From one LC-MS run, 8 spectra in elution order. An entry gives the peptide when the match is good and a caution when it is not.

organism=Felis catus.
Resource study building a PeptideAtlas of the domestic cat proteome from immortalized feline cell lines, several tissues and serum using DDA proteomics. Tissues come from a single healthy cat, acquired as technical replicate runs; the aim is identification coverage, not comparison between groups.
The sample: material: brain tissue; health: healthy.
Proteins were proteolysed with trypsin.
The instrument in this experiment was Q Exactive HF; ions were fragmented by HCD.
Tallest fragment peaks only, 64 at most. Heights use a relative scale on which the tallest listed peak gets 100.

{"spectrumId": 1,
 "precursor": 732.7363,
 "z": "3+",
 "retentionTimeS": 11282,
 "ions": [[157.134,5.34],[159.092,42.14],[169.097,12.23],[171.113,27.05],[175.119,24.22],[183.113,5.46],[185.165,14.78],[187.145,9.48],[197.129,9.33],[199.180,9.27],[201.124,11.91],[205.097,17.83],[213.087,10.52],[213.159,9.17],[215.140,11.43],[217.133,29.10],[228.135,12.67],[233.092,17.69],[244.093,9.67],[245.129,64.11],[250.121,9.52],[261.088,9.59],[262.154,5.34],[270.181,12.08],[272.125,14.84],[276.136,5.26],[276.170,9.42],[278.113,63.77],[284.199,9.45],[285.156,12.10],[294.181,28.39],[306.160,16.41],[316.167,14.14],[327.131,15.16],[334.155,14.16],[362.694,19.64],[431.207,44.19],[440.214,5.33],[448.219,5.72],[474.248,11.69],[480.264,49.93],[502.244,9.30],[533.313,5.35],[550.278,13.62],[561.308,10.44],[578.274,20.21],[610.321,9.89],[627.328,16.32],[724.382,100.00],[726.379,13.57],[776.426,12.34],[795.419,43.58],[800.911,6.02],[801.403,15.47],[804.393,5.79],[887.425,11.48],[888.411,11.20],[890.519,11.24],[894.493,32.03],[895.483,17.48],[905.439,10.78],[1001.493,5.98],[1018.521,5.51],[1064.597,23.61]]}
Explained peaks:
* 159.092 = imm. W
* 169.097 = int AP
* 171.113 = int IG
* 185.165 = int IV-CO
* 187.145 = int TL-CO
* 197.129 = int TL-H2O
* 213.159 = int IV
* 215.140 = int TL
* 217.133 = int PF-CO
* 228.135 = int NI
* 244.093 = int NE
* 245.129 = int PF
* 250.121 = a2
* 261.088 = b2-NH3
* 270.181 = int GIV
* 276.170 = y2-H2O
* 278.113 = b2
* 284.199 = int IGL
* 285.156 = int NIG
* 294.181 = y2
* 306.160 = int FW-CO
* 316.167 = int APF
* 334.155 = int FW
* 362.694 = y5++
* 431.207 = int PFW
* 448.219 = b4
* 480.264 = y3
* 502.244 = int APFW
* 561.308 = b5
* 578.274 = int PFWF
* 627.328 = y4
* 724.382 = y5
* 795.419 = y6
* 804.393 = b7
* 887.425 = b8-H2O
* 888.411 = b8-NH3
* 894.493 = y7
* 905.439 = b8
* 1001.493 = b9-NH3
* 1018.521 = b9
* 1064.597 = y9
Suggested sequence: YNIGLNETLLGIVAPFWFK with an M+1 precursor
Reliability: high, 99%
Runners-up: none
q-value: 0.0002

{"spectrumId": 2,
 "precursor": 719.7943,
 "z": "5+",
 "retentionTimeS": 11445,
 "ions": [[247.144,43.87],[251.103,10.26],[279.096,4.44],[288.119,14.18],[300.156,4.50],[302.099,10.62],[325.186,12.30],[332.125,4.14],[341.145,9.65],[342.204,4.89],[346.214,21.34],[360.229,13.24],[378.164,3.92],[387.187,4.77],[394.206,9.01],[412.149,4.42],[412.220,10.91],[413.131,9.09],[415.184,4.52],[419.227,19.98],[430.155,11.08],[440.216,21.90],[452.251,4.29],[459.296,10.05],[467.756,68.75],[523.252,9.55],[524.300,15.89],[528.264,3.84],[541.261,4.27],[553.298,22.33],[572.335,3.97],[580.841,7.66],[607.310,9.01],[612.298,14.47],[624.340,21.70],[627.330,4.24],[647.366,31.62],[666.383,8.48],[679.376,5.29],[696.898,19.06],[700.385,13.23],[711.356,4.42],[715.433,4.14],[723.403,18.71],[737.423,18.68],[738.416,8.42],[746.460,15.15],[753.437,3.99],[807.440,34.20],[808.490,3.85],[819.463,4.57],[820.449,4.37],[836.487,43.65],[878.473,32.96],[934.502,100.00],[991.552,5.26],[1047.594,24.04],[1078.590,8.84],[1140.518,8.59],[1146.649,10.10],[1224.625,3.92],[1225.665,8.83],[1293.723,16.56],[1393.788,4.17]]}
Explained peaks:
* 247.144 = int VF
* 288.119 = int SEA
* 300.156 = int EAV
* 302.099 = int DAD
* 325.186 = int PNL
* 341.145 = int PEN
* 342.204 = int DLL
* 346.214 = int VFV
* 360.229 = int LVF
* 387.187 = int SEAV
* 412.220 = int PNLS
* 415.184 = int DADL
* 419.227 = y6++
* 430.155 = int QDAD
* 440.216 = int PENV
* 459.296 = int LVFV
* 467.756 = y7++
* 524.300 = y8++
* 541.261 = int PNLSE
* 553.298 = b5
* 572.335 = y4
* 612.298 = int PNLSEA
* 624.340 = int PENVIA
* 647.366 = y10++
* 666.383 = b6
* 696.898 = y11++
* 700.385 = y5
* 737.423 = b7
* 753.437 = y12++
* 808.490 = a8
* 819.463 = b8-NH3
* 836.487 = b8
* 934.502 = y7
* 1047.594 = b10
* 1146.649 = y9
* 1293.723 = y10
Suggested sequence: LPENVIAVPNLSEAVQDADLLVFVIPHQFIHR with an M+1 precursor
Reliability: medium, 65%
Runners-up: LPENVIAVPN[Deamidated]LSEAVQDADLLVFVIPHQFIHR, very low, 15%; LPENVIAVPNLSEAVQ[Deamidated]DADLLVFVIPHQFIHR, very low, 10%

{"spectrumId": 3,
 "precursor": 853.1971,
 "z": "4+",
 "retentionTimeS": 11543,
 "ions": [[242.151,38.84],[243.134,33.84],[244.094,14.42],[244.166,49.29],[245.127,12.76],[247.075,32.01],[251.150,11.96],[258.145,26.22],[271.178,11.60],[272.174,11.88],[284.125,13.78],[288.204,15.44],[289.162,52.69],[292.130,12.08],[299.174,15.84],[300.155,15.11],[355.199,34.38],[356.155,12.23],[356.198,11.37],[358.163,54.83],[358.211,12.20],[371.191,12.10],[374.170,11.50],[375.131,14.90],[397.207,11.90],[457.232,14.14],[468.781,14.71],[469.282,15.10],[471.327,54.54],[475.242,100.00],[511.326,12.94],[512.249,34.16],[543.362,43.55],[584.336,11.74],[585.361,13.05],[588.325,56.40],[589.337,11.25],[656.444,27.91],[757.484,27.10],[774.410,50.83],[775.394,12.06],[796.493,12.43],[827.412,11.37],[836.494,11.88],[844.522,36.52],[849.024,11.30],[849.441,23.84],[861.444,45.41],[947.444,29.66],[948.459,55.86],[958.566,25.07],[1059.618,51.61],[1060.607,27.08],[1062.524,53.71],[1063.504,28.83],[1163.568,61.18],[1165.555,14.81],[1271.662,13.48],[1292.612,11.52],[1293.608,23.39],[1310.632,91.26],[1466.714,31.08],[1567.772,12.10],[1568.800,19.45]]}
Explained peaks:
* 242.151 = int ALG
* 258.145 = int LGS
* 289.162 = y2
* 299.174 = int INA
* 300.155 = int DIA
* 457.232 = y3-H2O
* 475.242 = y3
* 511.326 = b5
* 588.325 = y4
* 774.410 = y5
* 775.394 = y13-H2O++
* 796.493 = b8
* 861.444 = y6
* 948.459 = y7
* 1062.524 = y8
* 1163.568 = y9
* 1271.662 = b13
* 1292.612 = y10-H2O
* 1293.608 = y10-NH3
* 1310.632 = y10
* 1466.714 = y12
* 1567.772 = y13
Suggested sequence: VIINAATLTGAMDIALGSGATGVFTNSSWLWNR with an M+2 precursor
Reliability: fairly high, 90%
Runners-up: none
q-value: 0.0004

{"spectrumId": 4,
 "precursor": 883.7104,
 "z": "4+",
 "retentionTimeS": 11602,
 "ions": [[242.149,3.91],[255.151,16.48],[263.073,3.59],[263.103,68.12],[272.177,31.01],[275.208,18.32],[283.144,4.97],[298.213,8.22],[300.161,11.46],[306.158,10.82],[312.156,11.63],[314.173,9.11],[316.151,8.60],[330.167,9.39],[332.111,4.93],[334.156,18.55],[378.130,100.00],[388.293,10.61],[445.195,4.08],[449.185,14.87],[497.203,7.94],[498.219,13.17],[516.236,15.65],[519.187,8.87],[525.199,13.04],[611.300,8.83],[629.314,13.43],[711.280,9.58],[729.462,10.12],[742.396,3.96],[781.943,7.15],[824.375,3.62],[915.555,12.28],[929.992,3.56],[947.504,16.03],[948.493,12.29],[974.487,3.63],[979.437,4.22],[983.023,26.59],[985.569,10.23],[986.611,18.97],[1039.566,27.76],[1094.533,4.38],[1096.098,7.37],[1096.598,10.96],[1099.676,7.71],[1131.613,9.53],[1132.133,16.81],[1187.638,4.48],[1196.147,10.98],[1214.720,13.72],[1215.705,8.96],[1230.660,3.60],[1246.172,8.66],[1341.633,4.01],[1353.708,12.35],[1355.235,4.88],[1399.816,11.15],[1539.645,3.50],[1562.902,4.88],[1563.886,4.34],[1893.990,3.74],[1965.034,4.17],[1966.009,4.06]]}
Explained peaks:
* 263.103 = b2
* 275.208 = y2
* 298.213 = int ALL
* 306.158 = int FW-CO
* 312.156 = int LSE-H2O
* 314.173 = int EAL
* 316.151 = int SEV
* 330.167 = int LSE
* 332.111 = int SED
* 334.156 = int FW
* 378.130 = b3
* 388.293 = y3
* 445.195 = int SEVE
* 449.185 = int DFW
* 497.203 = a4
* 525.199 = b4
* 711.280 = b5
* 729.462 = y6
* 781.943 = y14++
* 824.375 = b6
* 915.555 = y8
* 947.504 = y17++
* 974.487 = y18-NH3++
* 983.023 = y18++
* 986.611 = y9
* 1039.566 = y19++
* 1096.098 = y20++
* 1096.598 = y20++ M+1
* 1099.676 = y10
* 1131.613 = y21++
* 1187.638 = y22-NH3++
* 1196.147 = y22++
* 1214.720 = y11
* 1353.708 = y25++
* 1399.816 = y13
* 1562.902 = y14
* 1893.990 = y17
* 1965.034 = y18
Suggested sequence: DFDFWLSEVEALLASEDYGKDLASVNNLLKK with an M+2 precursor
Reliability: high, 99%
Runners-up: none
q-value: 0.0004

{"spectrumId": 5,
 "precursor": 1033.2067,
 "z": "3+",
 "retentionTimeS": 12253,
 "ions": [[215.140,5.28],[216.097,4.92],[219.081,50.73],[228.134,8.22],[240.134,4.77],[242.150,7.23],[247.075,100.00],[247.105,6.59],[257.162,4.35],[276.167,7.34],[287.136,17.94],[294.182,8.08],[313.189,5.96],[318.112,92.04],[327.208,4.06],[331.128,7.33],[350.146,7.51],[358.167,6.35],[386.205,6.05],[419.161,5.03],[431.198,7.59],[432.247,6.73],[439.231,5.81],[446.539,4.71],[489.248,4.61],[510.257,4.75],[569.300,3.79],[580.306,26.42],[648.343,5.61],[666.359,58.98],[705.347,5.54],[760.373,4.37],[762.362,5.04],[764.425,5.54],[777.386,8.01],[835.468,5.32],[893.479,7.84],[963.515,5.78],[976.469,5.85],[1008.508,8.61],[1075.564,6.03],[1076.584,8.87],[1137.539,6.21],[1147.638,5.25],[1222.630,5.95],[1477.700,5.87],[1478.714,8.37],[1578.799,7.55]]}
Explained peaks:
* 276.167 = y2-H2O
* 294.182 = y2
* 580.306 = y5
* 760.373 = b14++
* 762.362 = b7
* 764.425 = y7
* 835.468 = y8
* 963.515 = y9
* 1075.564 = b10
* 1147.638 = y11
Suggested sequence: KIMSGNMTLVDELSGMQLAIQAAISQAFK with an M+2 precursor
Reliability: medium, 80%
Runners-up: KIMSGNMTLVDELSGMQ[Deamidated]LAIQAAISQAFK with an M+1 precursor, very low, 5%

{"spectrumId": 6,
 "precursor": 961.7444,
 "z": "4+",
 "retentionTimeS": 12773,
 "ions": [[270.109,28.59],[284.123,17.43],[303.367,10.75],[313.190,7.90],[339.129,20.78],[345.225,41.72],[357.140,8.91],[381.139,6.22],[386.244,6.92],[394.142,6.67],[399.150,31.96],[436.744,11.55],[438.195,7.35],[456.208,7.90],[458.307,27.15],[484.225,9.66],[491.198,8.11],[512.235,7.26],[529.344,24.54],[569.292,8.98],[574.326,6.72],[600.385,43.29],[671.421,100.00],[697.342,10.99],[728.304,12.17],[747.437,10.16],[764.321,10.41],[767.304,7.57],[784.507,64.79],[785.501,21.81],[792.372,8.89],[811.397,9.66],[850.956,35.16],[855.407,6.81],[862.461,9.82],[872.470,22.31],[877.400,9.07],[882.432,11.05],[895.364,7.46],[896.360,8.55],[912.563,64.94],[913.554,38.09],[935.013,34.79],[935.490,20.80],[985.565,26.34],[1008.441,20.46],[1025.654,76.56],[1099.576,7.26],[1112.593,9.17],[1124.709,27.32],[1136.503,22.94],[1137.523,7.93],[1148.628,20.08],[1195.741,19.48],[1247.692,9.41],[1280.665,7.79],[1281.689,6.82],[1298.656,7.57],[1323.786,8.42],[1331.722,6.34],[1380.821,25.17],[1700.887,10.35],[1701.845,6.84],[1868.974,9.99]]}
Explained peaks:
* 270.109 = int PGD
* 345.225 = y3
* 357.140 = int PGDS
* 394.142 = int MDF
* 456.208 = int PGDSV
* 458.307 = y4
* 491.198 = b4
* 529.344 = y5
* 569.292 = int PGDSVI
* 600.385 = y6
* 671.421 = y7
* 767.304 = b6
* 784.507 = y8
* 895.364 = b7
* 896.360 = b7 M+1
* 912.563 = y9
* 1008.441 = b8
* 1025.654 = y10
* 1124.709 = y11
* 1136.503 = b9
* 1195.741 = y12
* 1323.786 = y13
* 1380.821 = y14
Suggested sequence: MLMDFEQLQPGDSVIQNASNSGVGQAVIQIAAALGLR with an M+2 precursor
Reliability: very low, 35%
Runners-up: MLMDFEQLQPGDSVIQN[Deamidated]ASNSGVGQAVIQIAAALGLR with an M+1 precursor, very low, 25%; MLMDFEQLQPGDSVIQNASN[Deamidated]SGVGQAVIQIAAALGLR with an M+1 precursor, very low, 25%; MLMDFEQLQPGDSVIQ[Deamidated]NASNSGVGQAVIQIAAALGLR with an M+1 precursor, very low, 5%

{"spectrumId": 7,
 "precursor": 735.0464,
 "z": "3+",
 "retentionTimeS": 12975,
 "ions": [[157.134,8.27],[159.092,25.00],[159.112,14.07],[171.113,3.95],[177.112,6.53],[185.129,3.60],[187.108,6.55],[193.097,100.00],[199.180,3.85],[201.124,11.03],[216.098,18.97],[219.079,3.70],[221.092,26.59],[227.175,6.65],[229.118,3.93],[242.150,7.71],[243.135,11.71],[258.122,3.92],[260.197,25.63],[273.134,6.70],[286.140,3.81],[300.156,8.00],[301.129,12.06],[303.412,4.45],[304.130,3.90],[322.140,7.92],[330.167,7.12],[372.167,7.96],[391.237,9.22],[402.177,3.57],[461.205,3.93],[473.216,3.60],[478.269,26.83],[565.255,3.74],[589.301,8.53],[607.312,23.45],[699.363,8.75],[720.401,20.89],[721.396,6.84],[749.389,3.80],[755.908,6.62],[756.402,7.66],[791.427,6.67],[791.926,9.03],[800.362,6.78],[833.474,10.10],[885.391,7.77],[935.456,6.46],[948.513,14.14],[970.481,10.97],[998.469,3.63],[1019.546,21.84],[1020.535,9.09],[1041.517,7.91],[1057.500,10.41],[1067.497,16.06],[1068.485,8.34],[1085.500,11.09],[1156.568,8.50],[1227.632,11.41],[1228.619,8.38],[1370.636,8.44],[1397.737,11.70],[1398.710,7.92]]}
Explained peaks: none made
Suggested sequence: no reliable match

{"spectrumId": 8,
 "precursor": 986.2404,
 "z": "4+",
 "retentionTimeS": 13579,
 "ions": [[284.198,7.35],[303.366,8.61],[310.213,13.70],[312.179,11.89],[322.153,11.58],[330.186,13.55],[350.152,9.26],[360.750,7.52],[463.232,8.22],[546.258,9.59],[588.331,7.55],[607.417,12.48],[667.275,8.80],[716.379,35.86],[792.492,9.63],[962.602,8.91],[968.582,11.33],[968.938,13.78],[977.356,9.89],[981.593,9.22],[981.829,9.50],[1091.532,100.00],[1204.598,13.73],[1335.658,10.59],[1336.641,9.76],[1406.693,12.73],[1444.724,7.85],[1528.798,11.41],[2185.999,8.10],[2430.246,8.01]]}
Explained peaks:
* 284.198 = int LLG
* 310.213 = int PVL
* 312.179 = y2
* 322.153 = int WY-CO
* 350.152 = int WY
* 463.232 = int IWY
* 546.258 = y8++
* 588.331 = y4
* 607.417 = int PVLLAL
* 667.275 = int PYDQY
* 716.379 = y5
* 792.492 = b8
* 962.602 = b10
* 1091.532 = y8
* 1204.598 = y9
* 1335.658 = y10
* 1406.693 = y11
Suggested sequence: NAPVLLALLGIWYINC[Carbamidomethyl]FGC[Carbamidomethyl]ETQAMLPYDQYLHR with an M+2 precursor
Reliability: low, 55%
Runners-up: NAPVLLALLGIWYIN[Deamidated]C[Carbamidomethyl]FGC[Carbamidomethyl]ETQAMLPYDQYLHR with an M+1 precursor, very low, 25%; NAPVLLALLGIWYINC[Carbamidomethyl]FGC[Carbamidomethyl]ETQ[Deamidated]AMLPYDQYLHR with an M+1 precursor, very low, 5%